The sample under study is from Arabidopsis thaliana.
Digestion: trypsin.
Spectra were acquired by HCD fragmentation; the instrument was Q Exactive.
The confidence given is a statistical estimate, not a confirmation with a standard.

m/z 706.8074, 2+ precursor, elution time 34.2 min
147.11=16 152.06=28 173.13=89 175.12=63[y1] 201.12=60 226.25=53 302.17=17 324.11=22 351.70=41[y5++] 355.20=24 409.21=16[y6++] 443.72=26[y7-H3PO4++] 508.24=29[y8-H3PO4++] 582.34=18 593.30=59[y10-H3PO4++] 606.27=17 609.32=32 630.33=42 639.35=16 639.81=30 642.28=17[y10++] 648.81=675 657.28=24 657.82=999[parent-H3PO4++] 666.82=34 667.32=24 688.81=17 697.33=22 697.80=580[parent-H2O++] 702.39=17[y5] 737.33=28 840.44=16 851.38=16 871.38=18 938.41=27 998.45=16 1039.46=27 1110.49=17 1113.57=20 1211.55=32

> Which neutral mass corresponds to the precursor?
First m/z − 1.00728, then × 2: 1411.600 Da.

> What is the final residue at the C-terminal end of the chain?
R, that is, arginine.

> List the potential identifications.
#1 EGIES(+79.97)DEEIRR [firm, 99%]

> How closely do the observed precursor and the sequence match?
Calculation gives m/z 706.8063, hence an error of +1.6 ppm.

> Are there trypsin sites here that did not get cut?
1, C-terminal to R10.

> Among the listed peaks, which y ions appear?
y1, y5, y6 and y10.